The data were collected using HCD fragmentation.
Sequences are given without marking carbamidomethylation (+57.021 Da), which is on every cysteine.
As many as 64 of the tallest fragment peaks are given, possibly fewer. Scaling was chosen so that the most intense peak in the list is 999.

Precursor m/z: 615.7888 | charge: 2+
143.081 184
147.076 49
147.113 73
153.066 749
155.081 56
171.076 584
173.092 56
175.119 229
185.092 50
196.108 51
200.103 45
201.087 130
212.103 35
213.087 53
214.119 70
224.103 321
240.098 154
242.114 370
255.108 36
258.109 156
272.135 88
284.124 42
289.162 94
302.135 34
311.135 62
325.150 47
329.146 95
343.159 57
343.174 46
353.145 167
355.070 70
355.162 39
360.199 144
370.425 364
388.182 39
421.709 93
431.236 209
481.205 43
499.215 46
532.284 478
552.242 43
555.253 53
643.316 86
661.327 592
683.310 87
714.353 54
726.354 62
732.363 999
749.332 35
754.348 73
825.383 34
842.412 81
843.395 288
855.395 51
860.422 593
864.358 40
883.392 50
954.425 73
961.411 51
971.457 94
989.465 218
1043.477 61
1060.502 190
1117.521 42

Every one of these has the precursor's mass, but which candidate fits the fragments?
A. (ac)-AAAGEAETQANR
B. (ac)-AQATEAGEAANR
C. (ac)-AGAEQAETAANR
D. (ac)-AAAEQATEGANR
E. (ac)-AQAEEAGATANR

The answer is C.

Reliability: near certain
Peak annotations: a2 (143.081); b2-H2O (153.066); internal TA-H2O (155.081); b2 (171.076); internal TA (173.092); y1 (175.119); internal QA (200.103); internal AE (201.087); a3 (214.119); b3-H2O (224.103); internal EQ-H2O (240.098); b3 (242.114); internal EQ (258.109); y2-NH3 (272.135); internal AET-H2O (284.124); y2 (289.162); internal AET (302.135); internal AEQ-H2O (311.135); internal AEQ (329.146); y3-NH3 (343.174); b4-H2O (353.145); y3 (360.199); y8-H2O++ (421.709); y4 (431.236); b5-H2O (481.205); b5 (499.215); y5 (532.284); b6-H2O (552.242); y6-H2O (643.316); y6 (661.327); y7-H2O (714.353); y7 (732.363); y8-H2O (842.412); y8-NH3 (843.395); y8 (860.422); y9-H2O (971.457); y9 (989.465); y10-NH3 (1043.477); y10 (1060.502); y11 (1117.521)